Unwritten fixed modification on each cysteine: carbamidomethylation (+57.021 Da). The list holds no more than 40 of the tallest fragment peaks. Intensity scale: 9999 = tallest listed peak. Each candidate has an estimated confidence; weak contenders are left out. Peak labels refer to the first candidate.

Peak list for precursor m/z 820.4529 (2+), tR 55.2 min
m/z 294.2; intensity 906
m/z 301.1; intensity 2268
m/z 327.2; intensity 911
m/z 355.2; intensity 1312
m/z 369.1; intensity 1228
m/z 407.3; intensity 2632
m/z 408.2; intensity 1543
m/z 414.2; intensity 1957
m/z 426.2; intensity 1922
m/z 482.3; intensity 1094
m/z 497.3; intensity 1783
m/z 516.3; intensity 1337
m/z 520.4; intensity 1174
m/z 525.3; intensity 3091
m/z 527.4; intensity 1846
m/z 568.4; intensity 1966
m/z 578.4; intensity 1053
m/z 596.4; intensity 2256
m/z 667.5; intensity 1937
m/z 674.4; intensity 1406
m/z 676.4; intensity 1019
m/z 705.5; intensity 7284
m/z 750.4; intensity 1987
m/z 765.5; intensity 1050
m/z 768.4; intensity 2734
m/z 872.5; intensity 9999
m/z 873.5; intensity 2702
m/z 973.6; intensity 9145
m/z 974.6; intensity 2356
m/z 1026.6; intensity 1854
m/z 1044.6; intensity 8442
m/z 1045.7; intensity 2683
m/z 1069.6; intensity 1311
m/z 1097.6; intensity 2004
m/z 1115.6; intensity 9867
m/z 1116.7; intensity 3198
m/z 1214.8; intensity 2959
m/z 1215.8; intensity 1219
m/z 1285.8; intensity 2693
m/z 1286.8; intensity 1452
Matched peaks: 327.2 (a4), 355.2 (b4), 426.2 (b5), 497.3 (a6), 525.3 (b6), 568.4 (a7), 578.4 (b7-H2O), 596.4 (b7), 667.5 (b8), 676.4 (y6), 750.4 (b9-H2O), 768.4 (b9), 872.5 (y8), 873.5 (y8 13C), 973.6 (y9), 974.6 (y9 13C), 1026.6 (y10-H2O), 1044.6 (y10), 1045.7 (y10 13C), 1097.6 (y11-H2O), 1115.6 (y11), 1116.7 (y11 13C), 1214.8 (y12), 1215.8 (y12 13C), 1285.8 (y13), 1286.8 (y13 13C)
Candidate: PSAVAVAATPVATEEVK (good)
Mods: none
Precursor error: +5.1 ppm
Share of listed intensity explained: 75%
Backbone bonds with an ion: 7 of 16
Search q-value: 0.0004
Protein: Large ribosomal subunit protein bL12 (rplL, Q5ZZS0)
Residues: 36-52
Organism: Mesomycoplasma hyopneumoniae
Neutral mass: 1638.891 Da
Order not shown by the fragments: P1-V4, P10-V11, A12-K17

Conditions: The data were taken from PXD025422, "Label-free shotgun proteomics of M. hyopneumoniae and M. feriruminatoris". Species listed for the study: Mesomycoplasma hyopneumoniae 232 and Mycoplasma feriruminatoris. The sample: strain: 232; material: cells; medium: Hayflick medium without glucose with 0.5% sodium pyruvate; time: 48 h growth. Protease: trypsin. Fragment spectra were generated by CID and measured on LTQ Orbitrap Velos. The fragment scans are low resolution (about ±0.5 m/z).